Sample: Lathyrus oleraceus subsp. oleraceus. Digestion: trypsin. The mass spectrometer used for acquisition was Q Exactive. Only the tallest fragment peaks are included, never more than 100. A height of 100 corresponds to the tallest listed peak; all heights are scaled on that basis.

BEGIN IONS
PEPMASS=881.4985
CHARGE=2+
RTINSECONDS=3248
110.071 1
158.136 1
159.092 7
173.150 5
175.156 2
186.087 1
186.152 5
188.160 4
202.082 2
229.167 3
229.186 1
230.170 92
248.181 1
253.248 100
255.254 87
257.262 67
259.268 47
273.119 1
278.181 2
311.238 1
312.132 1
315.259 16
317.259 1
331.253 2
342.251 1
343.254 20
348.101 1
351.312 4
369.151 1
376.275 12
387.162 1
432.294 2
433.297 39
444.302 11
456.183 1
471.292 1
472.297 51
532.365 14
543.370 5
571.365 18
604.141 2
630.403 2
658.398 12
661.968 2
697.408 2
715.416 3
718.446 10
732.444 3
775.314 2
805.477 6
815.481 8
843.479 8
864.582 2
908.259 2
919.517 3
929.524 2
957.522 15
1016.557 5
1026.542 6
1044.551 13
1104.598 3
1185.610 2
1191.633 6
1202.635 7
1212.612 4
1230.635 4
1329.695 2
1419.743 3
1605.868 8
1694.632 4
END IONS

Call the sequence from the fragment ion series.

Precursor neutral mass is 1760.982 Da (m/z 881.4985, charge state 2+).

y ladder from the C-terminus, baseline water + proton = 19.018:
y1 376.275: +357.257 = K(+229.16)
y2 433.297: +57.022 = G
y3 532.365: +99.068 = V
y4 718.446: +186.081 = W
y5 805.477: +87.031 = S
y6 919.517: +114.040 = N
y8 1104.598: +185.081 = a gap that fits A + N, or G + Q (order open)
y9 1191.633: +87.035 = S
y11 1419.743: +228.110 = a gap that fits D + L/I, or E + V, or M + P (order open)
Mass difference, last y ion to MH+: 342.25 = L/I with the terminal +229.16

b series, read from the N-terminus, starting from a proton (1.007):
b1 343.254: +342.247 = L/I with the terminal +229.16
b2 472.297: +129.043 = E
b3 571.365: +99.068 = V
b4 658.398: +87.033 = S
b5 715.416: +57.018 = G
b6 843.479: +128.063 = Q
b7 957.522: +114.043 = N
b8 1044.551: +87.029 = S
b9 1230.635: +186.084 = W
b10 1329.695: +99.060 = V
Interval from the last b ion to the full peptide (MH+ less H2O): 414.28 = a gap that fits G + K(+229.16) (order open)

The peptide that matches is [+229.1629]-IEVSGQNSWVGK[+229.1629], with a calculated mass of 1760.983 Da. Caveat: nothing in these steps tells L from I.

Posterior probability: 0.99
Assignments: 376.275 (y1) | 433.297 (y2) | 532.365 (y3) | 718.446 (y4) | 805.477 (y5) | 919.517 (y6) | 1104.598 (y8) | 1191.633 (y9) | 1419.743 (y11) | 343.254 (b1) | 472.297 (b2) | 571.365 (b3) | 658.398 (b4) | 715.416 (b5) | 843.479 (b6) | 957.522 (b7) | 1044.551 (b8) | 1230.635 (b9) | 1329.695 (b10) | 697.408 (b5-H2O) | 1026.542 (b8-H2O) | 1212.612 (b9-H2O) | 315.259 (a1) | 444.302 (a2) | 543.370 (a3) | 630.403 (a4) | 815.481 (a6) | 929.524 (a7) | 1016.557 (a8) | 1202.635 (a9) | 273.119 (internal SGQ) | 387.162 (internal SGQN) | 159.092 (immonium W) | 230.170 (whole tag)